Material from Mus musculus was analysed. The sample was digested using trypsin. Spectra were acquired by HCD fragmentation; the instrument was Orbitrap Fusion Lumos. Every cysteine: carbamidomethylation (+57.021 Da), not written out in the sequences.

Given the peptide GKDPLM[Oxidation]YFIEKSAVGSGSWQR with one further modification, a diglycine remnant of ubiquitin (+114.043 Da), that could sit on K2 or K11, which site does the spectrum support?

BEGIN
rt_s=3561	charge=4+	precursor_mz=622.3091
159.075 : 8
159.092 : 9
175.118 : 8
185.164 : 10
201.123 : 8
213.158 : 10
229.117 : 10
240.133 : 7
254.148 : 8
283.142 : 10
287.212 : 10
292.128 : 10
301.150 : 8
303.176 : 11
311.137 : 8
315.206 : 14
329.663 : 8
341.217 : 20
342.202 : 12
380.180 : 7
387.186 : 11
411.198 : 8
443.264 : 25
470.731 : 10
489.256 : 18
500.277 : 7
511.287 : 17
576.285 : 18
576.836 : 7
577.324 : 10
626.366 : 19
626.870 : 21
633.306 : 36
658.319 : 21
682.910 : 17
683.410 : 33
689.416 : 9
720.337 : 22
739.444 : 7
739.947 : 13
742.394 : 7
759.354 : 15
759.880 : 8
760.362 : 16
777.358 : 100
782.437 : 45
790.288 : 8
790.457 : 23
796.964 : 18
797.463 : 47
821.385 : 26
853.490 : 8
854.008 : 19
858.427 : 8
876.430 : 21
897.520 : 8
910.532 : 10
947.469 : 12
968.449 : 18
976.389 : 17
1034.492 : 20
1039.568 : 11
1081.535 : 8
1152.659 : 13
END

K11 carries the modification: GKDPLM[Oxidation]YFIEK[GG]SAVGSGSWQR. The ions b6 at 658.319, b7 at 821.385 and b8 at 968.449 fit K11 and not K2.

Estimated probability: 99%
Fragment assignments: 777.36 = y7, 633.31 = y5, 821.39 = b7, 720.34 = y6, 876.43 = y8, 658.32 = b6, 1034.49 = y10, 968.45 = b8, 576.29 = y4, 489.26 = y3, 511.29 = b5, 759.35 = y7-H2O, 947.47 = y9, 303.18 = y2, 283.14 = b3-H2O, 159.09 = immonium W, 311.14 = int YF, 759.88 = y13^2, 159.08 = int SA, 1081.54 = b9, 329.66 = b6^2, 175.12 = y1, 858.43 = y8-H2O, 301.15 = b3, 411.20 = b7^2, 500.28 = int K[GG]SAV, 380.18 = y7-H2O^2